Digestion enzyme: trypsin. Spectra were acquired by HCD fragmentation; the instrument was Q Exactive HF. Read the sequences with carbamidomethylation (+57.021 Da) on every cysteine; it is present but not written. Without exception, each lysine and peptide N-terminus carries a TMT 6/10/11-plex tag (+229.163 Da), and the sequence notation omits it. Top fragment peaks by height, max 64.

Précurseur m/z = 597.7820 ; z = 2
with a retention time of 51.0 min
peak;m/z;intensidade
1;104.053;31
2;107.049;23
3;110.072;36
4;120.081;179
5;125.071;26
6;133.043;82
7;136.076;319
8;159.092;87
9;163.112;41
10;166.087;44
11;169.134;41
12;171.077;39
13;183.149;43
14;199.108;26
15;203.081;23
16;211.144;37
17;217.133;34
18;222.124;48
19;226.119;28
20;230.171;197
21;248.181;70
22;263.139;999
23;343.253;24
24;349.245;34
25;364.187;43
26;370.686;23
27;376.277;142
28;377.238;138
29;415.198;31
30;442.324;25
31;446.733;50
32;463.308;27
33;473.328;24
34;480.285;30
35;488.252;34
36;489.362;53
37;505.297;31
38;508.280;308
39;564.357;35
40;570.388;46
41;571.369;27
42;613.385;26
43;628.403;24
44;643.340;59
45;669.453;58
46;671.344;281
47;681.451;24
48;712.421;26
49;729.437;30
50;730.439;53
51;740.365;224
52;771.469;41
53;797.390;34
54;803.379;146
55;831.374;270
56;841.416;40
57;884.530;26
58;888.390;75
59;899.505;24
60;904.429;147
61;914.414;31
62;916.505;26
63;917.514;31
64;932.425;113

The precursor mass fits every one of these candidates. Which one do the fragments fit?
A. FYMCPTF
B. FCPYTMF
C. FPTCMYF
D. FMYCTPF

Result: D, FMYCTPF.

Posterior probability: 0.98
Explained peaks: 104.053 [immonium M], 120.081 [immonium F], 133.043 [immonium C(cam)], 136.076 [immonium Y], 166.087 [y1], 199.108 [internal-TP], 230.171 [tag ion], 263.139 [y2], 349.245 [a1], 364.187 [y3], 377.238 [b1], 480.285 [a2], 508.280 [b2], 671.344 [b3], 803.379 [a4], 831.374 [b4], 904.429 [a5], 914.414 [b5-18], 932.425 [b5]